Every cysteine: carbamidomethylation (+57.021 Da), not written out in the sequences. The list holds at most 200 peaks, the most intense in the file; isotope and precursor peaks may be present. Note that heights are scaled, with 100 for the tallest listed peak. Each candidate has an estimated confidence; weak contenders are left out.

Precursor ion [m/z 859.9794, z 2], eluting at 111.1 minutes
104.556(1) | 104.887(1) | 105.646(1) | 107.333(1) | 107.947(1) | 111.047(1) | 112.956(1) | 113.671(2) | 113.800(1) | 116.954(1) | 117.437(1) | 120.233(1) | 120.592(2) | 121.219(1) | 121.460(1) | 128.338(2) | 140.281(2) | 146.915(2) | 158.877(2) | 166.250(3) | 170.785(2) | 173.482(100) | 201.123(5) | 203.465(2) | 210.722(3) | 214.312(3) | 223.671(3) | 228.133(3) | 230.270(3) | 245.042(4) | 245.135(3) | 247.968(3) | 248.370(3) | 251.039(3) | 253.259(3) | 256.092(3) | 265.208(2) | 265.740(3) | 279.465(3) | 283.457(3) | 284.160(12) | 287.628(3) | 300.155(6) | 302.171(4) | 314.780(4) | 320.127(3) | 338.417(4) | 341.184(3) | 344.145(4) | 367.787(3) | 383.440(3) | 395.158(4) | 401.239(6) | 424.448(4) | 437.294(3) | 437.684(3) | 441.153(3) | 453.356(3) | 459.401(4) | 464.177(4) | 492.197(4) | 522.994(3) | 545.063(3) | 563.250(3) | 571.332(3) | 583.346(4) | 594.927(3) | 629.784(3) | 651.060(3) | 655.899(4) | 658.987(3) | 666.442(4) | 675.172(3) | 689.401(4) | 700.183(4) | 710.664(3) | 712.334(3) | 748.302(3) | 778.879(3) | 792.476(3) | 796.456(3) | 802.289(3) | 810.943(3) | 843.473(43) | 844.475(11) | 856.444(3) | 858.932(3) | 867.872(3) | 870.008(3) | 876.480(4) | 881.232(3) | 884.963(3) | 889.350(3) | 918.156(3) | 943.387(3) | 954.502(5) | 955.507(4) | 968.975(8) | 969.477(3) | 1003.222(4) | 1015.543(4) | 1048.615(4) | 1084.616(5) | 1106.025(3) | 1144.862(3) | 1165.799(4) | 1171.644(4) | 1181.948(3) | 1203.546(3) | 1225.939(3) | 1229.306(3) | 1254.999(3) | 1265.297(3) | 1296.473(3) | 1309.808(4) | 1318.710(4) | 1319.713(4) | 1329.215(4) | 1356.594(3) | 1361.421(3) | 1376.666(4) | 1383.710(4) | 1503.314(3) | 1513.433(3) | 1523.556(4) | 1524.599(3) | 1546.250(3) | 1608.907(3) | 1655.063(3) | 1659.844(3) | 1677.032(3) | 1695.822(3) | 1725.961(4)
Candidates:
* TSIVFSLQPGPGQLFK - 90%
PTMs: none
Theoretical neutral mass: 1717.9403 Da
Precursor error: +2.3 ppm
Intensity explained: 19%
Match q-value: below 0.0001
Source protein: Uncharacterized protein (CHLRE_06g261800v5, A0A2K3DMS7)
Protein positions: 257-272
Organism: Chlamydomonas reinhardtii
Identified fragments: [(843.473, "y8"), (284.160, "b3-H2O"), (844.475, "y8 iso1"), (401.239, "b4"), (954.502, "y9-NH3"), (1084.616, "y10"), (1318.710, "y12"), (689.401, "y6"), (1171.644, "y11"), (955.507, "y9-NH3 iso1"), (1319.713, "y12 iso1"), (302.171, "b3"), (876.480, "b8")]

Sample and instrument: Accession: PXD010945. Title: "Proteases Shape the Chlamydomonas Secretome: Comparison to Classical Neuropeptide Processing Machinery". Sample from Chlamydomonas reinhardtii. Recorded for this sample: material: soluble secretome of mating gametes; extract: SDS-PAGE gel slice, tryptic digest. The protease here was trypsin. Acquired on Orbitrap Fusion with HCD.